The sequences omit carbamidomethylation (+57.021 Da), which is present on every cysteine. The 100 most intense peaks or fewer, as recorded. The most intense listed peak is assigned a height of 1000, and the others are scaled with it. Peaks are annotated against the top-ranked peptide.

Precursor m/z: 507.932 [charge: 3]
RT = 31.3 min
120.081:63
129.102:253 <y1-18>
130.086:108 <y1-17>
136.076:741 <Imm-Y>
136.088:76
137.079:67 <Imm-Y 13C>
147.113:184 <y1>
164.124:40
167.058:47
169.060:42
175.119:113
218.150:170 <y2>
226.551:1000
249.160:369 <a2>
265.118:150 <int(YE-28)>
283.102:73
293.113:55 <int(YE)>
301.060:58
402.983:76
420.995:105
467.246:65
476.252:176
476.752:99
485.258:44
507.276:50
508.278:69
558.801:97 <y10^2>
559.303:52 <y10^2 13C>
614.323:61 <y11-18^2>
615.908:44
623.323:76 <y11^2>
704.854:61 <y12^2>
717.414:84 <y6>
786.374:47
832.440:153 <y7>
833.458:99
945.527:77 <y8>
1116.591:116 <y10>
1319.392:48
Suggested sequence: LYEGNLDEKEIAK, confident
Molecular formula: C67H108N16O24 | Calculated monoisotopic mass: 1520.7722 Da | Precursor neutral mass: 1520.774 Da

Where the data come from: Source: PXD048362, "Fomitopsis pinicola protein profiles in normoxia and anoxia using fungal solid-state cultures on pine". The sample comes from Fomitopsis pinicola. Protease used: trypsin. Instrument = Orbitrap Exploris 480.